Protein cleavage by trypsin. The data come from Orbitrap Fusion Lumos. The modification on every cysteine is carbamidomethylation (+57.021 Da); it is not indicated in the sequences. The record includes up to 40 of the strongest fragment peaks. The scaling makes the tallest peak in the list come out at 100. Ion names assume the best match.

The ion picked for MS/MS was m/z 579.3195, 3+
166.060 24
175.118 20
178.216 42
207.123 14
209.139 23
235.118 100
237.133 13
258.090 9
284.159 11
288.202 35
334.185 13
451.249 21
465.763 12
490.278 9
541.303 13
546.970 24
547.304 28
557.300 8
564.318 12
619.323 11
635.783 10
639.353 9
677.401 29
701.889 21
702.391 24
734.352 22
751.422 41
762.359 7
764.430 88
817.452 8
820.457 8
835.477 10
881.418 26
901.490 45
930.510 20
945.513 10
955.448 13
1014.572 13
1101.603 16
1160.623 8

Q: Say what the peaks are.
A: y(1)+ (175.118), y(2)+ (288.202), y(4)+ (564.318), y(5)+ (677.401), y(6)+ (764.430), y(7)+ (901.490), y(7)++ (451.249), y(8)+ (1014.572), y(9)+ (1101.603), y(12)++ (701.889), y(13)++ (751.422), y(14)+++ (546.970), b(2)+ (235.118), b(3)+ (334.185), b(8)+ (835.477), b(8)-H2O+ (817.452), a(2)+ (207.123), int HV-CO (209.139), int HV (237.133), y(14)+++ isotope (547.304), y(12)++ isotope (702.391)

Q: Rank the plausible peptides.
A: PHVSTLSLHSLFELR
ID confidence: 0.99
Lower-ranked matches: none